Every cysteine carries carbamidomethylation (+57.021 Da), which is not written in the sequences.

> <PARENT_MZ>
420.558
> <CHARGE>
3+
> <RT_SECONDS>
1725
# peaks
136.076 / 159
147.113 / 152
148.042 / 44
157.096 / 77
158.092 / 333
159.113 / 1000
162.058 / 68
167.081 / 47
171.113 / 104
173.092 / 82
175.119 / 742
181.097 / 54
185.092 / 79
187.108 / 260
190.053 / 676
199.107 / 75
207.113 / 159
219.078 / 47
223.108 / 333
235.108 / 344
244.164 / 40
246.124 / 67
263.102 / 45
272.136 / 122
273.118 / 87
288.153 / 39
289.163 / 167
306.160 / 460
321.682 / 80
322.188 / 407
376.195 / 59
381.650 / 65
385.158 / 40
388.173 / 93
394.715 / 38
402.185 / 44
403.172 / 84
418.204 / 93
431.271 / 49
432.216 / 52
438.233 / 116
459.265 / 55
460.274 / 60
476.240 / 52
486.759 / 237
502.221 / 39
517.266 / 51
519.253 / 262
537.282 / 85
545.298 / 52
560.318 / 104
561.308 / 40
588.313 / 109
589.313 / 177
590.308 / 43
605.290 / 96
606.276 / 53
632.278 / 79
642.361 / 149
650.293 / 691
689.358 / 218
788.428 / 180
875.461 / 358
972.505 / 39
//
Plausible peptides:
1. SVTPSVEEQKR: 0.99
Mods: none
Elemental formula: C52H90N16O20
Monoisotopic mass: 1258.6517 Da
Intensity explained: 37%
Bonds covered: 8 of 10
Taxon: Bombyx mori
Precursor neutral mass: 1258.652 Da
Ion assignments:
159.113 a2+
175.119 y1+
875.461 y7+
158.092 y1-NH3+
187.108 b2+
486.759 y8++
689.358 y5+
788.428 y6+
438.233 y7++
560.318 y4+
537.282 y9++
431.271 y3+
972.505 y8+
288.153 b3+
394.715 y6++

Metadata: Species of origin: Bombyx mori. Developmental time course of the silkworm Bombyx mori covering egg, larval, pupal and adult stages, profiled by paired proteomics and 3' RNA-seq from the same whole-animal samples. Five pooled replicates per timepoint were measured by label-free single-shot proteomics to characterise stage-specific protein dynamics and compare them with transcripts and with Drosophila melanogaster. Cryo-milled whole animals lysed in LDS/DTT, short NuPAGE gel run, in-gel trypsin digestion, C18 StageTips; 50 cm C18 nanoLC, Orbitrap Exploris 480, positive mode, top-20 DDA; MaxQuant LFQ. Conditions of this sample: material: whole animal; time: egg, freshly laid (white); stage: egg. The enzyme used for digestion was trypsin. Measured on Orbitrap Exploris 480 (HCD).